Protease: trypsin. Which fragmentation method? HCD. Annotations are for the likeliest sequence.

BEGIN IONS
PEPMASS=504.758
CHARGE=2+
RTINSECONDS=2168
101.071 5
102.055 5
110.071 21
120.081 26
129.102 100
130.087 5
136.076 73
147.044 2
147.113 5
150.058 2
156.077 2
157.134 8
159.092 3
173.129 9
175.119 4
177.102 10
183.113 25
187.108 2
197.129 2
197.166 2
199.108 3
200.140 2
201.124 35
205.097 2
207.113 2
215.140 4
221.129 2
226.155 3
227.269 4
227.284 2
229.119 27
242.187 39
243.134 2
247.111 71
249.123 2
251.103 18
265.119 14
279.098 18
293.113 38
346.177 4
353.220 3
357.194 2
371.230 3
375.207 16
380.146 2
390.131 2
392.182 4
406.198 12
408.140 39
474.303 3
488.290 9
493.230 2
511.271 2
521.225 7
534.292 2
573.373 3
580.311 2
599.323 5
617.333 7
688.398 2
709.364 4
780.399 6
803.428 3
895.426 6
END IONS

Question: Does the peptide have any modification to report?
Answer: No, nothing to report.

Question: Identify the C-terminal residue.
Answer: Methionine (M)

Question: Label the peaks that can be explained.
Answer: imm. E = 102.055 | imm. Y = 136.076 | y1 = 150.058 | a2 = 201.124 | b2 = 229.119 | y2 = 247.111 | int ELK-H2O = 353.220 | y3-H2O = 357.194 | int ELK = 371.230 | y3 = 375.207 | int DYE-H2O = 390.131 | b3 = 392.182 | int YEL = 406.198 | int DYE = 408.140 | y4 = 488.290 | a4 = 493.230 | b4 = 521.225 | int YELK = 534.292 | y5-H2O = 599.323 | y5 = 617.333 | y6 = 780.399 | y7 = 895.426

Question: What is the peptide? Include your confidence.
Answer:
  LDYELKPM 99%

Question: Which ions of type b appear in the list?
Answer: b2, b3 and b4.